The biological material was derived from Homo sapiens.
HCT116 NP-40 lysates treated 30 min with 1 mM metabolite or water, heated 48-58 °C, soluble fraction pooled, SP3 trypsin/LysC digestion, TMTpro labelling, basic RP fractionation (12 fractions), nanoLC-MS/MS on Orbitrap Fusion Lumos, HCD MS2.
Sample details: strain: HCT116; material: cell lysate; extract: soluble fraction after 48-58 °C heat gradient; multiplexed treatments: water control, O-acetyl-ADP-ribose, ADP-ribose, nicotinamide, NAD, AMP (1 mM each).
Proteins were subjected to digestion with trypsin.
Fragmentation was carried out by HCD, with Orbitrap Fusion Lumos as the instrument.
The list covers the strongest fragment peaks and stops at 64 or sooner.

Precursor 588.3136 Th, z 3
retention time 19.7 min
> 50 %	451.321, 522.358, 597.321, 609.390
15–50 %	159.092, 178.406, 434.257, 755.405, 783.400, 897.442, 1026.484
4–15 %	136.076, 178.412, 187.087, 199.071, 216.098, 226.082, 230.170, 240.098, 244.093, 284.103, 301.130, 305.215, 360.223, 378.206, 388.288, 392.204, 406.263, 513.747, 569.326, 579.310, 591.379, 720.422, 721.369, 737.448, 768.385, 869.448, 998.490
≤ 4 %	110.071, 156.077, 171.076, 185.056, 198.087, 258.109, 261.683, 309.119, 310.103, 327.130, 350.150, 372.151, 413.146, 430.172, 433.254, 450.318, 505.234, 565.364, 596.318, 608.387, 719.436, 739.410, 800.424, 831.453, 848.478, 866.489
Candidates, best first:
1) (tmtpro)-EYWNEQSAK(tmtpro)	very high
Modifications: a TMTpro tag on the N-terminus and a TMTpro tag on K9 | Chemical formula: C67[13C]14H121N15[15N]4O24 | Explained intensity: 81% | Observed mass: 1761.919 Da | Residues the ladder does not order: none
Annotation: 136.076 Imm-Y | 159.092 Imm-W | 198.087 int(QS-H2O) | 216.098 int(QS) | 226.082 int(NE-H2O) | 240.098 int(EQ-H2O) | 244.093 int(NE) | 258.109 int(EQ) | 261.683 y2++ | 301.130 int(WN) | 305.215 intact tag | 350.150 int(YW) | 360.223 y4-H2O++ | 372.151 int(NEQ) | 406.263 a1+ | 430.172 int(WNE) | 434.257 b1+ | 451.321 y1+ | 522.358 y2+ | 569.326 a2+ | 579.310 b2-H2O+ | 591.379 y3-H2O+ | 597.321 b2+ | 609.390 y3+ | 719.436 y4-H2O+ | 720.422 y4-NH3+ | 737.448 y4+ | 755.405 a3+ | 783.400 b3+ | 848.478 y5-H2O+ | 866.489 y5+ | 869.448 a4+ | 897.442 b4+ | 998.490 a5+ | 1026.484 b5+